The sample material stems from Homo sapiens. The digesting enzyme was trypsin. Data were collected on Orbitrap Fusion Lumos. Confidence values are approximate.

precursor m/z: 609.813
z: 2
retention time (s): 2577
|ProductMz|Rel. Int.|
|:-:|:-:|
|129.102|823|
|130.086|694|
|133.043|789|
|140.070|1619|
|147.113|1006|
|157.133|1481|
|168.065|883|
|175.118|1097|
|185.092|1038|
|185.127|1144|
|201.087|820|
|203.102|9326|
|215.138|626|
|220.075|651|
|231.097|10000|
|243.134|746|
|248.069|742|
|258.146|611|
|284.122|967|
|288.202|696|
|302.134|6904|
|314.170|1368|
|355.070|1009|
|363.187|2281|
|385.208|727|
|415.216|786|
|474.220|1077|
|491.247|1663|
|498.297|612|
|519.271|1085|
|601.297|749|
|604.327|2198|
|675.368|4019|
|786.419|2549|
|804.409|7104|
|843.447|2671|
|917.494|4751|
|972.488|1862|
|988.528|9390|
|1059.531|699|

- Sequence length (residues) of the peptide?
  11 amino acid residues.

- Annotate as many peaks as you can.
  y1 at 147.113, y3 at 363.187, y4 at 491.247, y5 at 604.327, y6 at 675.368, y7 at 804.409, y8 at 917.494, y9 at 988.528, b2 at 231.097, b3 at 302.134, b4 at 415.216, y1-H2O at 129.102, y1-NH3 at 130.086, y2-H2O at 258.146, y4-NH3 at 474.220, b3-H2O at 284.122, a2 at 203.102, p-NH3 2+ at 601.297, AL-CO internal at 157.133, AL internal at 185.127, EA internal at 201.087, LE-CO internal at 215.138, LE internal at 243.134, EAL internal at 314.170, ALEA internal at 385.208

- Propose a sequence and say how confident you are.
  TEALEALQSEK - 0.99

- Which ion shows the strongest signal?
  The annotation at m/z 231.097 is b2, which stands for the first 2 residues (TE), charge 1+.

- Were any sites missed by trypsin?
  Missed sites: 0.